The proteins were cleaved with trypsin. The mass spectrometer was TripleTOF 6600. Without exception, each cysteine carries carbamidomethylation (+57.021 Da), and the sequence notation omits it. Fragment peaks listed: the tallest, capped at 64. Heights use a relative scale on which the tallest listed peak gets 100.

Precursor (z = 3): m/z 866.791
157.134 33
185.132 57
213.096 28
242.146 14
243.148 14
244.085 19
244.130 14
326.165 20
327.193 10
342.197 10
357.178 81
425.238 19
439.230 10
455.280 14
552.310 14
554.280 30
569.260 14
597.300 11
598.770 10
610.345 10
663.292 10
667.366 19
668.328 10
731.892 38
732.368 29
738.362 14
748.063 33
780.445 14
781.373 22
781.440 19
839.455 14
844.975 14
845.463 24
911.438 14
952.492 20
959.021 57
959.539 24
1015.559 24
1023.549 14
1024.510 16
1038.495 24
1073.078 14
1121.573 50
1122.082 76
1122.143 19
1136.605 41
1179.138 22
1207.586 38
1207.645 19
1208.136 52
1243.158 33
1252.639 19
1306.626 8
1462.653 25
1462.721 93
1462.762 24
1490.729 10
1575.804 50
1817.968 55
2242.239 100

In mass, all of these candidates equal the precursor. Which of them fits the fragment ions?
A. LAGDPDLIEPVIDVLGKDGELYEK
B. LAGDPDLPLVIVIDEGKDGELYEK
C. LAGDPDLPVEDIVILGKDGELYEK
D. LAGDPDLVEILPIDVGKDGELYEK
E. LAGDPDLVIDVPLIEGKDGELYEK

D. The number of matched b and y ions is 17 for A, 17 for B, 17 for C, 26 for D and 20 for E.

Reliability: high, 99%
Peaks accounted for: a2 = 157.134 | b2 = 185.132 | b3 = 242.146 | internal KD = 244.130 | b4 = 357.178 | internal PDLV = 425.238 | y3 = 439.230 | y4 = 552.310 | b6 = 569.260 | internal PDLVEI = 667.366 | y13^2+ = 731.892 | y6 = 738.362 | b8 = 781.440 | y15^2+ = 844.975 | y15^2+ isotope = 845.463 | y17^2+ = 959.021 | b19^2+ = 959.539 | y18^2+ = 1015.559 | b10 = 1023.549 | y9 = 1038.495 | y19^2+ = 1073.078 | y20^2+ = 1121.573 | y20^2+ isotope = 1122.082 | b11 = 1136.605 | y21^2+ = 1179.138 | y22^2+ = 1207.645 | y22^2+ isotope = 1208.136 | y23^2+ = 1243.158 | y11 = 1252.639 | y13 = 1462.762 | y14 = 1575.804 | y16 = 1817.968 | y20 = 2242.239